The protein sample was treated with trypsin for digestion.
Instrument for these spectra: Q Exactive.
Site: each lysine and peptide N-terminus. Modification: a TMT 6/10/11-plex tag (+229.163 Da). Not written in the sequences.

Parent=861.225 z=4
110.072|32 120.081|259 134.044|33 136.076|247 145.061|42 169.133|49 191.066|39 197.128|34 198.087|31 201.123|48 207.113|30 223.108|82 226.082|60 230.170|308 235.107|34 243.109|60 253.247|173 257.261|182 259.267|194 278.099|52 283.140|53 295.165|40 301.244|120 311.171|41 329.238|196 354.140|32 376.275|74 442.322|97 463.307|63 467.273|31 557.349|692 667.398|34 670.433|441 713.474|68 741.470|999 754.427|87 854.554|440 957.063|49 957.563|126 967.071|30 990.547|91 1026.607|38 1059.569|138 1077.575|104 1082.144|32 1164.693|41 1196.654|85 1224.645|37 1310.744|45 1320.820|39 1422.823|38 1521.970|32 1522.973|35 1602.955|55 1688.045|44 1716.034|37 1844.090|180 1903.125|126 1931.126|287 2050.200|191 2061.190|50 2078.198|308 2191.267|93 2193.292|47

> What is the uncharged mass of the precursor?
It is 3440.871 Da, since (m/z − 1.00728) × 4 gives that value.

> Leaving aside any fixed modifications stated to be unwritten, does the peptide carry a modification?
Negative.

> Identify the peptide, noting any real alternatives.
VLDLAIPVNRPGQLQSFLLSGNQNQQSYL (confident, 99%)

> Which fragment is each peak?
120.081 imm. F | 136.076 imm. Y | 145.061 internal SG | 169.133 internal PV-CO | 197.128 internal PV | 201.123 internal LS | 207.113 internal SF-CO | 230.170 tag ion | 235.107 internal SF | 243.109 internal NQ | 283.140 internal PGQ | 295.165 y2+ | 301.244 a1+ | 311.171 internal PVN | 329.238 b1+ | 442.322 b2+ | 467.273 internal PVNR | 557.349 b3+ | 670.433 b4+ | 713.474 a5+ | 741.470 b5+ | 854.554 b6+ | 957.063 b16-H2O++ | 1320.820 b10+ | 1602.955 b13+ | 1688.045 a14+ | 1716.034 b14+ | 1844.090 b15+ | 1903.125 a16+ | 1931.126 b16+ | 2050.200 a17+ | 2078.198 b17+ | 2191.267 b18+

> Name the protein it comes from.
Cupin type-1 domain-containing protein (KIW84_056125, A0A9D5AGJ1, Pisum sativum), residues 146 to 174; it is shared, with other genes numbering 1.